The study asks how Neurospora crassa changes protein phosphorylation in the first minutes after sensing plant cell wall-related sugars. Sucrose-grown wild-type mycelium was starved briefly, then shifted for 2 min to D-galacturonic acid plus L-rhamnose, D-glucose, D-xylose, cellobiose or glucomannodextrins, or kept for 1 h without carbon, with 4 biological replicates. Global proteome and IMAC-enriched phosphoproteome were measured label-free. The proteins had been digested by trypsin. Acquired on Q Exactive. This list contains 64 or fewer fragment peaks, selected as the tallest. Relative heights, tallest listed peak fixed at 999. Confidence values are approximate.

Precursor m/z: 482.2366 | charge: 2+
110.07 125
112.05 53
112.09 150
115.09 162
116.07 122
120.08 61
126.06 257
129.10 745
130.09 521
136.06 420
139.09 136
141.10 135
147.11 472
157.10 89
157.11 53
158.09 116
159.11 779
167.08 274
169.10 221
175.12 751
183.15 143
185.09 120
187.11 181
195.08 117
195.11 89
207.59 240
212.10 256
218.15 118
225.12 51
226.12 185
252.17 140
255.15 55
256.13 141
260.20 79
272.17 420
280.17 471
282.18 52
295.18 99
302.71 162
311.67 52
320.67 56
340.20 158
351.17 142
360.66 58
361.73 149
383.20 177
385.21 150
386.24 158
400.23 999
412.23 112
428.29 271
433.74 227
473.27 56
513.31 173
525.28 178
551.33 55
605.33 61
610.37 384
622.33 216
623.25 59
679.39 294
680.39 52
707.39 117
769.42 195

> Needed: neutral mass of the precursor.
962.459 Da [(m/z − 1.00728) × 2].

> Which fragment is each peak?
175.12: y1; 400.23: y3; 513.31: y4; 610.37: y5; 187.11: b2; 157.11: y1-H2O; 158.09: y1-NH3; 383.20: y3-NH3; 679.39: y6-H3PO4; 340.20: y6-H3PO4(2+); 169.10: b2-H2O; 256.13: b3-H3PO4; 159.11: a2; 112.09: immonium R-NH3

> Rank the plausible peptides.
#1 SVS[+79.9663]PLPQR 0.98